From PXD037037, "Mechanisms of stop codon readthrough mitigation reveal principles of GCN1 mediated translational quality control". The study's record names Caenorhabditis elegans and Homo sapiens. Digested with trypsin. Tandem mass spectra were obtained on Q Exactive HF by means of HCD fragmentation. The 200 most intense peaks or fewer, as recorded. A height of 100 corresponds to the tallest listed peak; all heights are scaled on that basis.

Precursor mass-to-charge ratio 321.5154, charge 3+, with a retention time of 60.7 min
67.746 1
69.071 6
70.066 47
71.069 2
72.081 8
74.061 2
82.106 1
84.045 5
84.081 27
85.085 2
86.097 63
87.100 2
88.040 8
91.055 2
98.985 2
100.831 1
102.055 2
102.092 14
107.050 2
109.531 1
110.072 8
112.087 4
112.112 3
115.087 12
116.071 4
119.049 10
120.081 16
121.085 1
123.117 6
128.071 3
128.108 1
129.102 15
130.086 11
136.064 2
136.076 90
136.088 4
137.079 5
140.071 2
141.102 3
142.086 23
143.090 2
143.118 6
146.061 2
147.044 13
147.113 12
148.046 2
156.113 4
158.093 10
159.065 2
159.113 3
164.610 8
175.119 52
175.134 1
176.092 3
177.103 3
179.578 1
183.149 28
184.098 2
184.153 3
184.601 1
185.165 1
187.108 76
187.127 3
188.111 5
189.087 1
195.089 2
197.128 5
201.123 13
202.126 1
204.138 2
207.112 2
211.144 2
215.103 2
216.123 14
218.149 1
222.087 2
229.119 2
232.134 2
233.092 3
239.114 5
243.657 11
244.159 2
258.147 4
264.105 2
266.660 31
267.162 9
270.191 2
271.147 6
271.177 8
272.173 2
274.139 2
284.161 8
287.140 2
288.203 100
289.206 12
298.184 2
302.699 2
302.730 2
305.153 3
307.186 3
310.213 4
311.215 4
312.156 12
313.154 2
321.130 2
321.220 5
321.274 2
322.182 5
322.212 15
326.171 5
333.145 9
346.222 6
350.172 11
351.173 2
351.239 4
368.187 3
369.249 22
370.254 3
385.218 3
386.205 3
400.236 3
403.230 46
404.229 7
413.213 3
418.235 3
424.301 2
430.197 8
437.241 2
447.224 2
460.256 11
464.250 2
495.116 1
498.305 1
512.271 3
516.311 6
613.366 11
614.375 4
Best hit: YK[Carboxymethyl]PIDLR, 75%; or another sequence or form, 25%
Precursor neutral mass: 961.524 Da
Fragment matches:
* 175.12 = y1
* 288.20 = y2
* 403.23 = y3
* 516.31 = y4
* 613.37 = y5
* 307.19 = y5^2+
* 400.24 = y6^2+
* 267.16 = y6^3+
* 350.17 = b2
* 447.22 = b3
* 158.09 = y1-NH3
* 270.19 = y2-H2O
* 271.18 = y2-NH3
* 385.22 = y3-H2O
* 386.21 = y3-NH3
* 498.31 = y4-H2O
* 298.18 = y5-H2O^2+
* 333.15 = b2-NH3
* 430.20 = b3-NH3
* 183.15 = internal PI-CO
* 201.12 = internal ID-CO
* 211.14 = internal PI
* 229.12 = internal ID
* 284.16 = internal K[Carboxymethyl]P
* 326.17 = internal PID
* 512.27 = internal K[Carboxymethyl]PID
* 70.07 = Imm-P
* 86.10 = Imm-L/I
* 88.04 = Imm-D
* 112.09 = Imm-R-NH3
* 136.08 = Imm-Y
* 71.07 = Imm-P M+1
* 87.10 = Imm-L/I M+1
* 137.08 = Imm-Y M+1
* 184.15 = internal PI-CO M+1
* 202.13 = internal ID-CO M+1
* 289.21 = y2 M+1
* 351.17 = b2 M+1
* 404.23 = y3 M+1
* 614.38 = y5 M+1